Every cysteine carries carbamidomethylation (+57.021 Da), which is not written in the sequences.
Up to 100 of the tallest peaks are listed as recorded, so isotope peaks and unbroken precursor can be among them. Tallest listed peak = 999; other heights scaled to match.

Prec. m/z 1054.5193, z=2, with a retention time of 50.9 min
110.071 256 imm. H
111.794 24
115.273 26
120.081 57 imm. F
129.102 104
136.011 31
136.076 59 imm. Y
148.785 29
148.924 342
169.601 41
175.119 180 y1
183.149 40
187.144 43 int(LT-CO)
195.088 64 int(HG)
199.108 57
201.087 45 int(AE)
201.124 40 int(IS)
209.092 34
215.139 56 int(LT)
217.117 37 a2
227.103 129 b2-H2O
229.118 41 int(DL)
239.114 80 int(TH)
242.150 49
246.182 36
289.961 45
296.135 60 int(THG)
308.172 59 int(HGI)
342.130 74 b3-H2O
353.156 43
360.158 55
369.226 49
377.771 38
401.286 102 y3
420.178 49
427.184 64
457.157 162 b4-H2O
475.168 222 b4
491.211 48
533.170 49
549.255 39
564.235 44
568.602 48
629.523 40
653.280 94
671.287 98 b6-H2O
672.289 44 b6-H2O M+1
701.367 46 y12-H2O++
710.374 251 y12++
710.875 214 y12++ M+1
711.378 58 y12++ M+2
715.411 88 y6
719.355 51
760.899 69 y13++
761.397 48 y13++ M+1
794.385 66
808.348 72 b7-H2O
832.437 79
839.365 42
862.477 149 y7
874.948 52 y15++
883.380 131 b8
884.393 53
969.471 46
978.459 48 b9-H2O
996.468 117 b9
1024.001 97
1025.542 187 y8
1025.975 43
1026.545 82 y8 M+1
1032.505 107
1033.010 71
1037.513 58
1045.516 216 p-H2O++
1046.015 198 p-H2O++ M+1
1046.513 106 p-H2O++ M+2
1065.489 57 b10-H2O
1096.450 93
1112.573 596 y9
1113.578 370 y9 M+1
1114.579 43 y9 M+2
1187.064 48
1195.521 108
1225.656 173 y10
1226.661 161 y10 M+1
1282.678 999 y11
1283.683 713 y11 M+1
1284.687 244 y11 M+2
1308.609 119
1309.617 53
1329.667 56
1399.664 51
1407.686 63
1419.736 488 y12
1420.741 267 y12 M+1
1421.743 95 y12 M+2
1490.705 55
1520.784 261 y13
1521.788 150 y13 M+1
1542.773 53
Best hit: (ac)-TTDDLTHGISYFNAELLR
Estimated confidence: 0.85
Monoisotopic mass: 2107.0222 Da
Precursor mass error: +0.9 ppm
Explained intensity: 75%
Backbone bonds with an ion: 12 of 17
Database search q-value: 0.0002
Order not fixed by the main ion series: T1-D3, N13-E15

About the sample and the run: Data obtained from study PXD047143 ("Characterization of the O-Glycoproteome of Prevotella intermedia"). The sample is from Prevotella intermedia ATCC 25611 = DSM 20706. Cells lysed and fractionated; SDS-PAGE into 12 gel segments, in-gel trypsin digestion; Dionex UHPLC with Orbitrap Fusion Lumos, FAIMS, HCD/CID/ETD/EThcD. Recorded for this sample: strain: ATCC 25611. Proteolysis: trypsin. The mass spectrometer was Orbitrap Fusion Lumos.